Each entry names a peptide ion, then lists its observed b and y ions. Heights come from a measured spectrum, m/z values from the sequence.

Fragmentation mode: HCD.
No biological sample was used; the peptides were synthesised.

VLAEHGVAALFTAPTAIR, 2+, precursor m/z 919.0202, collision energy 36
{175.12, 37} [y1]
{213.16, 45} [b2]
{284.20, 19} [b3]
{550.30, 14} [b5]
{557.34, 21} [y5]
{607.32, 38} [b6]
{628.38, 13} [y6]
{706.39, 15} [b7]
{729.43, 20} [y7]
{777.43, 13} [b8]
{848.46, 11} [b9]
{876.49, 41} [y8]
{989.58, 43} [y9]
{1060.61, 50} [y10]
{1131.65, 85} [y11]
{1230.72, 26} [y12]
{1287.74, 100} [y13]
{1424.80, 15} [y14]

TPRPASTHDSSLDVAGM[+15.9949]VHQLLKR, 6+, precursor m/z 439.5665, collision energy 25
{175.12, 7} [y1]
{303.21, 3} [y2]
{321.83, 3} [b9³⁺]
{347.54, 1} [y8³⁺]
{350.84, 3} [b10³⁺]
{355.21, 2} [b3]
{366.55, 13} [y9³⁺]
{379.85, 4} [b11³⁺]
{390.23, 36} [y10³⁺]
{397.75, 13} [y6²⁺]
{416.30, 3} [y3]
{423.25, 10} [y11³⁺]
{424.72, 3} [b8²⁺]
{447.29, 13} [y7²⁺]
{455.88, 17} [b13³⁺]
{461.59, 3} [y12³⁺]
{482.24, 9} [b9²⁺]
{499.29, 2} [y13³⁺]
{520.81, 11} [y8²⁺]
{525.75, 14} [b10²⁺]
{529.38, 4} [y4]
{549.32, 87} [y9²⁺]
{569.27, 49} [b11²⁺]
{584.83, 100} [y10²⁺]
{610.33, 3} [b6]
{625.81, 14} [b12²⁺]
{657.44, 7} [y5]
{683.32, 66} [b13²⁺]
{691.88, 9} [y12²⁺]
{711.38, 2} [b7]
{732.86, 4} [b14²⁺]
{794.50, 5} [y6]
{893.57, 2} [y7]

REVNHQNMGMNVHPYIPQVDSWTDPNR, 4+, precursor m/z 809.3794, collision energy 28
{175.12, 10} [y1]
{318.66, 4} [b5²⁺]
{382.69, 31} [b6²⁺]
{386.21, 100} [y3]
{394.69, 5} [y6²⁺]
{439.71, 41} [b7²⁺]
{499.26, 12} [b4]
{501.24, 18} [y4]
{505.24, 17} [b8²⁺]
{516.57, 19} [b13³⁺]
{533.75, 6} [b9²⁺]
{548.92, 5} [b14³⁺]
{602.29, 60} [y5]
{603.28, 50} [b15³⁺]
{636.32, 24} [b5]
{640.97, 60} [b16³⁺]
{641.98, 17} [y16³⁺]
{656.29, 15} [b11²⁺]
{657.81, 39} [y11²⁺]
{673.32, 13} [b17³⁺]
{705.82, 31} [b12²⁺]
{714.35, 7} [y12²⁺]
{716.01, 26} [b18³⁺]
{749.03, 11} [b19³⁺]
{764.38, 9} [b6]
{774.35, 49} [b13²⁺]
{788.37, 38} [y6]
{844.41, 14} [y14²⁺]
{875.40, 35} [y7]
{904.41, 30} [b15²⁺]
{960.95, 58} [b16²⁺]
{962.47, 15} [y16²⁺]
{990.43, 44} [y8]
{1073.51, 23} [b18²⁺]
{1089.50, 25} [y9]
{1113.52, 9} [y19²⁺]
{1180.55, 10} [b20²⁺]
{1314.61, 55} [y11]

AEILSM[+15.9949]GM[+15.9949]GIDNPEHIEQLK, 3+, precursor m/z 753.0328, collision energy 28
{147.11, 8} [y1]
{201.09, 84} [b2]
{260.20, 6} [y2]
{314.17, 83} [b3]
{388.26, 7} [y3]
{427.26, 11} [b4]
{497.27, 12} [y8²⁺]
{514.29, 4} [b5]
{517.30, 13} [y4]
{554.29, 11} [y9²⁺]
{611.81, 6} [y10²⁺]
{630.38, 9} [y5]
{661.32, 2} [b6]
{668.35, 1} [y11²⁺]
{696.86, 16} [y12²⁺]
{770.38, 8} [y13²⁺]
{798.89, 49} [y14²⁺]
{872.41, 27} [y15²⁺]
{896.48, 2} [y7]
{915.92, 100} [y16²⁺]
{972.46, 46} [y17²⁺]
{993.54, 26} [y8]
{1029.01, 15} [y18²⁺]
{1107.58, 14} [y9]
{1150.51, 2} [b11]
{1222.61, 10} [y10]
{1392.71, 4} [y12]

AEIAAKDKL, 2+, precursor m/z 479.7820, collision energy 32
{132.10, 5} [y1]
{201.09, 92} [b2]
{260.20, 15} [y2]
{287.68, 2} [y5²⁺]
{314.17, 18} [b3]
{323.20, 10} [y6²⁺]
{375.22, 15} [y3]
{379.74, 32} [y7²⁺]
{385.21, 6} [b4]
{444.26, 6} [y8²⁺]
{456.25, 2} [b5]
{503.32, 21} [y4]
{574.36, 45} [y5]
{645.39, 100} [y6]
{699.37, 5} [b7]
{758.48, 53} [y7]
{827.46, 2} [b8]
{887.52, 2} [y8]

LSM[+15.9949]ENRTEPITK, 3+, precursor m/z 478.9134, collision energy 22
{147.11, 2} [y1]
{201.12, 9} [b2]
{229.65, 1} [y4²⁺]
{248.16, 2} [y2]
{348.16, 1} [b3]
{374.18, 1} [b6²⁺]
{422.75, 1} [y7²⁺]
{458.30, 5} [y4]
{477.20, 1} [b4]
{479.77, 7} [y8²⁺]
{489.22, 2} [b8²⁺]
{537.75, 2} [b9²⁺]
{544.29, 9} [y9²⁺]
{594.29, 1} [b10²⁺]
{617.81, 50} [y10²⁺]
{644.81, 1} [b11²⁺]
{661.32, 100} [y11²⁺]
{688.39, 1} [y6]
{977.44, 1} [b8]
{1074.49, 1} [b9]

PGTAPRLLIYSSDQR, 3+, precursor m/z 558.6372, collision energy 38
{155.08, 24} [b2]
{175.12, 21} [y1]
{256.13, 8} [b3]
{290.66, 4} [b6²⁺]
{303.18, 100} [y2]
{327.17, 5} [b4]
{347.21, 2} [b7²⁺]
{403.75, 4} [b8²⁺]
{418.20, 2} [y3]
{505.24, 7} [y4]
{592.27, 16} [y5]
{674.37, 13} [y11²⁺]
{693.40, 3} [b7]
{709.89, 8} [y12²⁺]
{755.33, 19} [y6]
{760.41, 15} [y13²⁺]
{788.93, 51} [y14²⁺]
{806.49, 13} [b8]
{868.42, 5} [y7]
{919.57, 5} [b9]
{981.50, 3} [y8]
{1094.58, 4} [y9]

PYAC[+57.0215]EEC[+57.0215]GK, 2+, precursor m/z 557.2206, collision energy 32
{147.11, 12} [y1]
{204.13, 17} [y2]
{261.12, 40} [b2]
{332.16, 13} [b3]
{364.16, 34} [y3]
{492.19, 2} [b4]
{493.21, 17} [y4]
{508.69, 4} [y8²⁺]
{622.25, 18} [y5]
{782.28, 25} [y6]
{853.32, 100} [y7]
{1016.38, 49} [y8]

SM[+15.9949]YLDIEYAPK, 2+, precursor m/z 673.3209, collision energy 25
{147.11, 8} [y1]
{235.07, 57} [b2]
{244.17, 31} [y2]
{315.20, 13} [y3]
{398.14, 29} [b3]
{478.27, 11} [y4]
{511.22, 7} [b4]
{607.31, 18} [y5]
{626.25, 6} [b5]
{629.80, 7} [y10²⁺]
{720.39, 16} [y6]
{739.33, 2} [b6]
{835.42, 50} [y7]
{868.38, 5} [b7]
{948.50, 44} [y8]
{1102.48, 7} [b9]
{1111.57, 100} [y9]

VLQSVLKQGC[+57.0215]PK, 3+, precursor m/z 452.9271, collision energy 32
{147.11, 27} [y1]
{213.16, 43} [b2]
{244.17, 98} [y2]
{341.22, 9} [b3]
{359.19, 28} [y6²⁺]
{404.20, 11} [y3]
{415.73, 36} [y7²⁺]
{428.25, 11} [b4]
{461.22, 52} [y4]
{465.27, 16} [y8²⁺]
{508.78, 69} [y9²⁺]
{572.81, 66} [y10²⁺]
{589.28, 86} [y5]
{629.35, 100} [y11²⁺]
{717.37, 91} [y6]
{830.46, 86} [y7]
{929.52, 39} [y8]
{1016.56, 69} [y9]

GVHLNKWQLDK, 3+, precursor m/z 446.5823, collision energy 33
{147.11, 86} [y1]
{157.10, 21} [b2]
{262.14, 65} [y2]
{294.16, 100} [b3]
{325.19, 2} [b6²⁺]
{345.18, 12} [y5²⁺]
{375.22, 59} [y3]
{407.24, 29} [b4]
{409.23, 18} [y6²⁺]
{418.23, 11} [b7²⁺]
{466.25, 36} [y7²⁺]
{482.26, 6} [b8²⁺]
{503.28, 51} [y4]
{521.28, 21} [b5]
{522.80, 44} [y8²⁺]
{538.80, 3} [b9²⁺]
{591.32, 76} [y9²⁺]
{596.32, 9} [b10²⁺]
{649.38, 12} [b6]
{689.36, 54} [y5]
{817.46, 15} [y6]
{931.50, 18} [y7]
{963.52, 2} [b8]
{1044.58, 6} [y8]

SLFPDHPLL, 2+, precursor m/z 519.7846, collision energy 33
{132.10, 6} [y1]
{201.12, 73} [b2]
{245.19, 3} [y2]
{342.24, 32} [y3]
{346.19, 17} [y6²⁺]
{348.19, 7} [b3]
{419.73, 18} [y7²⁺]
{479.30, 17} [y4]
{560.27, 18} [b5]
{594.32, 7} [y5]
{691.38, 100} [y6]
{697.33, 1} [b6]
{838.45, 60} [y7]

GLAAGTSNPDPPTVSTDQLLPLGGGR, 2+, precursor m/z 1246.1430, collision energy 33
{171.11, 2} [b2]
{175.12, 3} [y1]
{242.15, 6} [b3]
{289.16, 2} [y3]
{346.18, 11} [y4]
{370.21, 3} [b5]
{459.27, 3} [y5]
{471.26, 3} [b6]
{556.32, 71} [y6]
{558.29, 3} [b7]
{669.40, 13} [y7]
{672.33, 3} [b8]
{755.91, 3} [y15²⁺]
{782.49, 5} [y8]
{804.44, 54} [y16²⁺]
{884.41, 2} [b10]
{910.55, 19} [y9]
{1025.57, 4} [y10]
{1126.62, 4} [y11]
{1213.65, 20} [y12]
{1278.63, 3} [b14]
{1312.72, 5} [y13]
{1413.77, 4} [y14]
{1510.82, 10} [y15]
{1607.88, 100} [y16]
{1819.95, 10} [y18]

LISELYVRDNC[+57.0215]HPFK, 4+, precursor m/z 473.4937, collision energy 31
{147.11, 10} [y1]
{227.18, 14} [b2]
{294.18, 7} [y2]
{344.67, 1} [y5²⁺]
{391.23, 45} [y3]
{459.20, 3} [y7²⁺]
{483.57, 4} [y11³⁺]
{487.79, 1} [b8²⁺]
{528.29, 1} [y4]
{537.25, 4} [y8²⁺]
{555.60, 1} [y13³⁺]
{586.79, 18} [y9²⁺]
{668.32, 63} [y10²⁺]
{724.86, 100} [y11²⁺]
{789.38, 20} [y12²⁺]
{802.37, 3} [y6]
{832.90, 24} [y13²⁺]
{917.39, 4} [y7]